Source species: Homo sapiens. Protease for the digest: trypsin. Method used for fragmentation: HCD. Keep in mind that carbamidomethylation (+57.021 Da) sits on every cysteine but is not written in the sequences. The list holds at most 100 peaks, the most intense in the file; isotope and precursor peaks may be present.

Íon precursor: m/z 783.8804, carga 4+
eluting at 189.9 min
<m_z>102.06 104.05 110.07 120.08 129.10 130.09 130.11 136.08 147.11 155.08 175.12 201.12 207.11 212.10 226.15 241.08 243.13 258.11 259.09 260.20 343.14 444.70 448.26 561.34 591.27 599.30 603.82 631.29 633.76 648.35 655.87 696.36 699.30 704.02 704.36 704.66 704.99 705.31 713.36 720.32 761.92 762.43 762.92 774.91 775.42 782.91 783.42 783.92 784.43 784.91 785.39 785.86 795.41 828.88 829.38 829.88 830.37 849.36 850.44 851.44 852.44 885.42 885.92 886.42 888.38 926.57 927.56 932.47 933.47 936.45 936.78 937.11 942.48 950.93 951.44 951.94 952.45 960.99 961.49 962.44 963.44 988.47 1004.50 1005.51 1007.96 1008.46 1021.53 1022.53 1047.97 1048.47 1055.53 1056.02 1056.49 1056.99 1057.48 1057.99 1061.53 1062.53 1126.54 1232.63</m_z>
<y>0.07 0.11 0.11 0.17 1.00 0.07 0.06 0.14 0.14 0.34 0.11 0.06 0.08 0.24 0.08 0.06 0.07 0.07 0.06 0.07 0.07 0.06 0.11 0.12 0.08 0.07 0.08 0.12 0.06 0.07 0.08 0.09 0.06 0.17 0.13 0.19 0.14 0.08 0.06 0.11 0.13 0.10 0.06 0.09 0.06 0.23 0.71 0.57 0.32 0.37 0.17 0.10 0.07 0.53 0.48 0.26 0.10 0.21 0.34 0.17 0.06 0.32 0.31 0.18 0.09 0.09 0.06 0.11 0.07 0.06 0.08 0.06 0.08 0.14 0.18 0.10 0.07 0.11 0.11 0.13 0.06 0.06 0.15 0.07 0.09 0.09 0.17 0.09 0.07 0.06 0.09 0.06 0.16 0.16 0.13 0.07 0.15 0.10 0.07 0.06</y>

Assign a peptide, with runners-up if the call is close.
{"(carb)-KPGPPVLSSDPNMLSNEEAGHHFEQMLK": "99%"}

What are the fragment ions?
147.11 -> y1 | 260.20 -> y2 | 648.35 -> y5 | 795.41 -> y6 | 932.47 -> y7 | 1126.54 -> y9 | 599.30 -> y10²⁺ | 828.88 -> y14²⁺ | 885.42 -> y15²⁺ | 950.93 -> y16²⁺ | 1007.96 -> y17²⁺ | 1056.49 -> y18²⁺ | 704.66 -> y18³⁺ | 936.45 -> y25³⁺ | 1021.53 -> b10 | 1232.63 -> b12 | 129.10 -> y1-H2O | 130.09 -> y1-NH3 | 1047.97 -> y18-NH3²⁺ | 155.08 -> b3-NH3²⁺ | 1004.50 -> b10-NH3 | 258.11 -> int. EAG | 343.14 -> int. PNM | 448.26 -> int. PGPPV | 561.34 -> int. PGPPVL | 102.06 -> imm. E | 104.05 -> imm. M | 110.07 -> imm. H | 120.08 -> imm. F | 130.11 -> y1-H2O isotope | 704.99 -> y18³⁺ isotope | 829.38 -> y14²⁺ isotope | 829.88 -> y14²⁺ 2nd isotope | 885.92 -> y15²⁺ isotope | 886.42 -> y15²⁺ 2nd isotope | 933.47 -> y7 isotope | 951.44 -> y16²⁺ isotope | 951.94 -> y16²⁺ 2nd isotope | 952.45 -> y16²⁺ 3rd isotope | 1005.51 -> b10-NH3 isotope | 1008.46 -> y17²⁺ isotope | 1022.53 -> b10 isotope | 1048.47 -> y18-NH3²⁺ isotope | 1056.99 -> y18²⁺ isotope | 1057.48 -> y18²⁺ 2nd isotope | 1057.99 -> y18²⁺ 3rd isotope

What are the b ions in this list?
b10 and b12.

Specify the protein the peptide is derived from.
Nuclear pore complex protein Nup155 (NUP155, O75694), residues 998 to 1025.

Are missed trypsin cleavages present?
Count: 0.

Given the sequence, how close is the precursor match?
Theoretical m/z = 783.8774, thus error = +3.8 ppm.